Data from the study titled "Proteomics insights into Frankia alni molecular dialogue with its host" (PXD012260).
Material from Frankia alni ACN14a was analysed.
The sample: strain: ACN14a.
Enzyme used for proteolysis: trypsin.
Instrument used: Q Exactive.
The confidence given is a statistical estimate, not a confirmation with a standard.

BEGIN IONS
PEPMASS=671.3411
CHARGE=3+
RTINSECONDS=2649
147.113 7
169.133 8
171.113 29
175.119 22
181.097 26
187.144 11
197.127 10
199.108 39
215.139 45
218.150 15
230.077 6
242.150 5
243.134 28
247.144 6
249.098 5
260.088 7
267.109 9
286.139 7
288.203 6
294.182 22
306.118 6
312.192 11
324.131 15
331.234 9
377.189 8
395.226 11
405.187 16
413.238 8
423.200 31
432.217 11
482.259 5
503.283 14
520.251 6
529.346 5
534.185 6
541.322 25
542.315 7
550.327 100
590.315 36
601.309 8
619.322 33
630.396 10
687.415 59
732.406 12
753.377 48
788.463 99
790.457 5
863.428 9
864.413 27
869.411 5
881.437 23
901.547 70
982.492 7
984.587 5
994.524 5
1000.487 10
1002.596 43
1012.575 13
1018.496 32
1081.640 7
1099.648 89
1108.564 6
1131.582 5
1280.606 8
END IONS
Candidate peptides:
1. EHGVPVIGDGGLQYSGDIAK: 0.99
Modified residues: none
Elemental formula: C88H138N24O30
Monoisotopic mass: 2011.0011 Da
Mass error: +0.2 ppm
Explained intensity: 34%
Backbone bonds with an ion: 15 of 19
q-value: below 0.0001
From protein: Inosine-5'-monophosphate dehydrogenase (guaB, Q0RRL5)
Residues the ladder does not order: E1-H2, G8-D9, G16-D17
Matched peaks: y1 +K (147.113); y2 +A (218.150); y3 +I (331.234); y5 +GD (503.283); y6 +S (590.315); y7 +Y (753.377); y7(2+) (377.189); y8 +Q (881.437); y9 +L (994.524); y11 +GG (1108.564); y13 +GD (1280.606); b2 +EH (267.109); b3 +G (324.131); b4 +V (423.200); b5 +P (520.251); b6 +V (619.322); b7 +I (732.406); b11 (1018.496); b12 +L (1131.582); y8-H2O (863.428); y8-NH3 (864.413); y8-H2O(2+) (432.217); b2-H2O (249.098); b3-H2O (306.118); b4-H2O (405.187); b6-H2O (601.309); b11-H2O (1000.487); int(GDG) (230.077); int(SGD) (260.088); int(IGD) (286.139); int(PVIGD) (482.259)